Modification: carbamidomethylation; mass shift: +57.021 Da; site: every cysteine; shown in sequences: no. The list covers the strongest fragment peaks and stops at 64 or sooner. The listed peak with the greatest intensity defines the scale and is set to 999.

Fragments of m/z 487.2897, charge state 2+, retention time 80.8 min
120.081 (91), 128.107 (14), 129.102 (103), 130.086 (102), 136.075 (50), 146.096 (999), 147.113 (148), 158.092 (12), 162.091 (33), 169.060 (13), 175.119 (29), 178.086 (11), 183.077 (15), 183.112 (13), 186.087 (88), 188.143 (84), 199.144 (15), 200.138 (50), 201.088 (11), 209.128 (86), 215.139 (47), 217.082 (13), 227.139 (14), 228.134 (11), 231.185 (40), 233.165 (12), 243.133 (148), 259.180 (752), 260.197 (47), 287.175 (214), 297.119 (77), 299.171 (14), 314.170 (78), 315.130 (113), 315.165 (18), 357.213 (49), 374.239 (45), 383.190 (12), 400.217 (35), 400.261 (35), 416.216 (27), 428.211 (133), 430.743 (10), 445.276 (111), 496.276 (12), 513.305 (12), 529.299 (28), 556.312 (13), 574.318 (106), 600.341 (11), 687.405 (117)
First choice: [Delta:H(2)C(2)]-IFIEANIK
How sure: good
Precursor mass error: +0.4 ppm | Intensity explained: 64% | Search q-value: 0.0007 | Protein match: DUF2271 domain-containing protein (TDE_0525, Q73QB8) | Protein positions: 127-134 | Species: Treponema denticola
Peaks accounted for: y1 at 147.113 | y2 at 260.197 | y3 at 374.239 | y4 at 445.276 | y5 at 574.318 | y6 at 687.405 | b2 at 287.175 | b3 at 400.261 | b4 at 529.299 | b5 at 600.341 | y1-H2O at 129.102 | y1-NH3 at 130.086 | y3-NH3 at 357.213 | y5-H2O at 556.312 | a2 at 259.180 | AN-CO internal at 158.092 | EA-H2O internal at 183.077 | AN internal at 186.087 | NI-CO internal at 200.138 | EA internal at 201.088 | IE-CO internal at 215.139 | NI internal at 228.134 | IE internal at 243.133 | EAN-H2O internal at 297.119 | ANI internal at 299.171 | IEA internal at 314.170 | EAN internal at 315.130 | IEAN internal at 428.211 | imm(F) at 120.081

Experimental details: Sample organism: Treponema denticola ATCC 35405. The sample: strain: ATCC 35405. Enzyme used for proteolysis: trypsin. Note that the instrument was Q Exactive.